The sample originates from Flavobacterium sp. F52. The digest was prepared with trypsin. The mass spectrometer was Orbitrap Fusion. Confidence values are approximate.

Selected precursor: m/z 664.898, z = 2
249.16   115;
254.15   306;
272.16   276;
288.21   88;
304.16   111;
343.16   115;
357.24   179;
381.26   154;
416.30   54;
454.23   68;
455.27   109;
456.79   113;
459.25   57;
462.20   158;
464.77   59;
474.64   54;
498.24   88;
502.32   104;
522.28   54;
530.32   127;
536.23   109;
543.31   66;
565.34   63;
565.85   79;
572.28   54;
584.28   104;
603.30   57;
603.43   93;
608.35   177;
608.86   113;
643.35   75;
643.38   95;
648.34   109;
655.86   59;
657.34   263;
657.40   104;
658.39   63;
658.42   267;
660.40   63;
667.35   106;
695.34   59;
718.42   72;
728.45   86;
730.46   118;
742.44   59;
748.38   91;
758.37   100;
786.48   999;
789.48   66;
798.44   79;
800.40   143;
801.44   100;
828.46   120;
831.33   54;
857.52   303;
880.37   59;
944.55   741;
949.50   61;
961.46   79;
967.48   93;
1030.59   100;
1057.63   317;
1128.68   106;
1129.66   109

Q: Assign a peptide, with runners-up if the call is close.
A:
1. LSALSAGAEIIRK (0.99)

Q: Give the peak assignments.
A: y3 416.30; y5 658.42; y7 786.48; y8 857.52; y9 944.55; y10 1057.63; y12++ 608.35; b3 272.16; b6 543.31; b9 800.40; b3-H2O 254.15

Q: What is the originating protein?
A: 5-methyltetrahydropteroyltriglutamate--homocysteine methyltransferase (SAMN02927916_2785, A0ABY0LU14, Flavobacterium anhuiense), residues 327 to 339; it is shared, with other genes numbering 1.

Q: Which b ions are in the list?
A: b3, b6 and b9.

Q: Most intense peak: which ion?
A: The annotation at m/z 786.48 is y7, which stands for the last 7 residues (GAEIIRK), charge 1+.